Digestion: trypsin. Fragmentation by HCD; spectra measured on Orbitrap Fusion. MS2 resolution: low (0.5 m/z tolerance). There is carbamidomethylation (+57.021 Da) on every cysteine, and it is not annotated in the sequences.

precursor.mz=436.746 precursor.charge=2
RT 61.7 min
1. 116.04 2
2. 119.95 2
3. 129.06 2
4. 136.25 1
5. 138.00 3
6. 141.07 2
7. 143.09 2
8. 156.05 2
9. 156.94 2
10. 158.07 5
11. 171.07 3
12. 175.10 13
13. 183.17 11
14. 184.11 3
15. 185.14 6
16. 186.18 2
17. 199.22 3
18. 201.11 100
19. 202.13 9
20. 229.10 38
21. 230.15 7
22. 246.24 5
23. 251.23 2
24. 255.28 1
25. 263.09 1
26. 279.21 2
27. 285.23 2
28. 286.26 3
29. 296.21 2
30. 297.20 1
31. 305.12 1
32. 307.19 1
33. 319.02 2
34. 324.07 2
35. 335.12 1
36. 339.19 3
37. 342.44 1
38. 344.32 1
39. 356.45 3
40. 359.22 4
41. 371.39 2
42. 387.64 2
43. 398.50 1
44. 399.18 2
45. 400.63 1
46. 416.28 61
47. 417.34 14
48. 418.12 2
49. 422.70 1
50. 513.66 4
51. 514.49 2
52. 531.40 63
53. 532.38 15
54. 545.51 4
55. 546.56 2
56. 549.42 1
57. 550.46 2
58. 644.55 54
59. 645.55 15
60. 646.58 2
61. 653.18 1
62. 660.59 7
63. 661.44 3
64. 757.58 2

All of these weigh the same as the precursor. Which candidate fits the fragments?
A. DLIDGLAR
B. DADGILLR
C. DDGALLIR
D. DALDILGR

The peptide is DLIDGLAR (A). Matching b and y ions: 10 for A, 5 for B, 4 for C and 3 for D.

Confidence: 0.99
Explained peaks: y1-NH3 = 158.07, y1 = 175.10, a2 = 201.11, b2 = 229.10, y2 = 246.24, y3 = 359.22, y4 = 416.28, y4 iso1 = 417.34, y5 = 531.40, y5 iso1 = 532.38, y6 = 644.55, y6 iso1 = 645.55